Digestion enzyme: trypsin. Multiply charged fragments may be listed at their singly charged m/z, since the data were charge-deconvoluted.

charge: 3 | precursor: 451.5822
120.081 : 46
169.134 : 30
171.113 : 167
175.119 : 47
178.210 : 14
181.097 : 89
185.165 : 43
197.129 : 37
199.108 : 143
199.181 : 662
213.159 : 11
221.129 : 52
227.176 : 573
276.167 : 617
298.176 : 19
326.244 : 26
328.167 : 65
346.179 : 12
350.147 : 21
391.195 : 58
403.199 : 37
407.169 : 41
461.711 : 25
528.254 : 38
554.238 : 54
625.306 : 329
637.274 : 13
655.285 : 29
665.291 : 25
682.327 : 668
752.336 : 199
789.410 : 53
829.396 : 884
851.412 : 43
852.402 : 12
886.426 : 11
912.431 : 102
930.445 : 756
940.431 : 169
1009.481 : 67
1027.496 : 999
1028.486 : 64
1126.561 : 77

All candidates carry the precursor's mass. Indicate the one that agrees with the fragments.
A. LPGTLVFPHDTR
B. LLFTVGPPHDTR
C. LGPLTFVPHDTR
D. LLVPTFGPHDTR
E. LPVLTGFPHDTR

Answer: D
How many b and y ions does each candidate match? 5 for A, 7 for B, 6 for C, 12 for D and 7 for E.

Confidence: firm
Peak assignments:
- 120.081: immonium F
- 169.134: VP-CO internal
- 171.113: PT-CO internal
- 175.119: y1
- 181.097: PT-H2O internal
- 185.165: LV-CO internal
- 197.129: VP internal
- 199.108: PT internal
- 199.181: a2
- 213.159: LV internal
- 227.176: b2
- 276.167: y2
- 298.176: VPT internal
- 326.244: b3
- 328.167: PTF-H2O internal
- 346.179: PTF internal
- 350.147: PHD internal
- 391.195: y3
- 403.199: PTFG internal
- 407.169: GPHD internal
- 528.254: y4
- 625.306: y5
- 682.327: y6
- 829.396: y7
- 912.431: y8-H2O
- 930.445: y8
- 1009.481: y9-H2O
- 1027.496: y9
- 1126.561: y10